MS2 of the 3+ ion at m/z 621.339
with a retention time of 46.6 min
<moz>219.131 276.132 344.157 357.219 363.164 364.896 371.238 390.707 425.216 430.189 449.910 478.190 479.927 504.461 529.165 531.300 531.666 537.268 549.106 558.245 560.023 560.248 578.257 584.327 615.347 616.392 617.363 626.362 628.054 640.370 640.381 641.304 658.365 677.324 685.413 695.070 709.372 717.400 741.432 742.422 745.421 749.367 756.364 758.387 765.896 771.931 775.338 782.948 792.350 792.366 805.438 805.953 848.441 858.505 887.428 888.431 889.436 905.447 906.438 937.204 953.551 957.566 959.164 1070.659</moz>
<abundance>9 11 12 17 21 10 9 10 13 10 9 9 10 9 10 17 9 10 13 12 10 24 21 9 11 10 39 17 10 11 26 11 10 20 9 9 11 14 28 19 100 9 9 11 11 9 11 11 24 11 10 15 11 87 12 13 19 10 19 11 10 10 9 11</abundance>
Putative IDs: {"SFQNTVDLVIQRELTV": "high"}
Elemental formula: C82H136N22O27
Monoisotopic mass: 1860.9945 Da
Explained intensity: 51%
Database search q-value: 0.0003
Order not fixed by the main ion series: S1-Q3, N4-T5, R12-E13, T15-V16
Fragment assignments:
219.13	y2
276.13	internal FQ
344.16	internal QNT
363.16	b3
560.25	b5-H2O
578.26	b5
615.35	precursor-H2O 3+
617.36	y5
677.32	b6
741.43	y13-H2O 2+
745.42	y6
765.90	b13 2+
775.34	b7-NH3
792.35	b7
805.44	y14-H2O 2+
805.95	y14-NH3 2+
858.51	y7
887.43	b8-H2O
888.43	b8-H2O isotope
905.45	b8
957.57	y8
1070.66	y9

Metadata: This one is from Mus musculus. Recorded for this sample: material: hippocampus; extract: endogenous peptide extract. The peptides under study were measured in the absence of a protease digestion step. Measured on timsTOF HT.